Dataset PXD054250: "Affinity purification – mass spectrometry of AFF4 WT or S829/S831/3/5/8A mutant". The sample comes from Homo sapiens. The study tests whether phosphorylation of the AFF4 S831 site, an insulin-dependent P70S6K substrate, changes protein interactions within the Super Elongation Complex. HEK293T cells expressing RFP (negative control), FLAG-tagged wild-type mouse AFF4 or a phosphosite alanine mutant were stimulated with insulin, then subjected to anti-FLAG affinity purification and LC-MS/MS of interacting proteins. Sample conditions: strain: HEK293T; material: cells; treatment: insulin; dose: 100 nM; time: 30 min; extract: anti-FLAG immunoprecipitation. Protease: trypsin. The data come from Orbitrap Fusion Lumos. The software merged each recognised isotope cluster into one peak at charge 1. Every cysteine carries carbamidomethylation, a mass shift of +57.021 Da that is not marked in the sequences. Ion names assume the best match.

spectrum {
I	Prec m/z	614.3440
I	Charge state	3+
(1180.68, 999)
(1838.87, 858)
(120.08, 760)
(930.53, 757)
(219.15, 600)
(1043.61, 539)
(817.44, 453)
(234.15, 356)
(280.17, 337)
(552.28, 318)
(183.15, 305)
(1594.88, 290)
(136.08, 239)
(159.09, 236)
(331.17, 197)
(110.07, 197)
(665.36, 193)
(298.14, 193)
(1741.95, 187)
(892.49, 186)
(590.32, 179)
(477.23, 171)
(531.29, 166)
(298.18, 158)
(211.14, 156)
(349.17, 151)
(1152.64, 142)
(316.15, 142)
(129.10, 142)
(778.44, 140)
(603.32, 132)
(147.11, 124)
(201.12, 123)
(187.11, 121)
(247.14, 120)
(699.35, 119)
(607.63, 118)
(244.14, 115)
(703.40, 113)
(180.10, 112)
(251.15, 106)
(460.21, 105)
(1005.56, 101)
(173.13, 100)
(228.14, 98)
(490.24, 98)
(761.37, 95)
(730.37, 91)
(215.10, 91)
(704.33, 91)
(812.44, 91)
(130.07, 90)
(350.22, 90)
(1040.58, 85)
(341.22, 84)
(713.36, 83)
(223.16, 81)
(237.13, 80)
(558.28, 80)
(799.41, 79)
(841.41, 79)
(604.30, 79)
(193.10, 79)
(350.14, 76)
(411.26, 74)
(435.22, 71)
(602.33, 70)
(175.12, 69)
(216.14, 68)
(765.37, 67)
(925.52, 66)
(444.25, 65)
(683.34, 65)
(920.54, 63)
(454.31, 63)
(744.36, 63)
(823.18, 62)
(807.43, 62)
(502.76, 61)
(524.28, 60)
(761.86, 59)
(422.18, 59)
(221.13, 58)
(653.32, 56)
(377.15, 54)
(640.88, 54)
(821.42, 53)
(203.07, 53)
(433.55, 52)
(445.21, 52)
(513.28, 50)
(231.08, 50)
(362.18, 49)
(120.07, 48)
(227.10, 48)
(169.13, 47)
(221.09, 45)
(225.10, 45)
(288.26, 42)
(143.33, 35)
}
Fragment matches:
mz,ion
147.11,y1
234.15,y2
349.17,y3
477.23,y4
590.32,y5
703.40,y6
817.44,y7
930.53,y8
1043.61,y9
1180.68,y10
1594.88,y14
1741.95,y15
247.14,b2
362.18,b3
129.10,y1-H2O
216.14,y2-H2O
460.21,y4-NH3
219.15,a2
173.13,internal SL-CO
201.12,internal SL
203.07,internal DS
223.16,internal HI-CO
228.14,internal IN
251.15,internal HI
298.14,internal DSL-H2O
316.15,internal DSL
341.22,internal IIN
350.14,internal FDS
350.22,internal LVH
110.07,imm H
120.08,imm F
Potential peptides:
#1 VFDSLVHIINLLQDSK, probability 0.99
PTMs: none
Bond coverage: 13 of 15
Protein's organism: Homo sapiens
Stretches of unproven order: S4-V6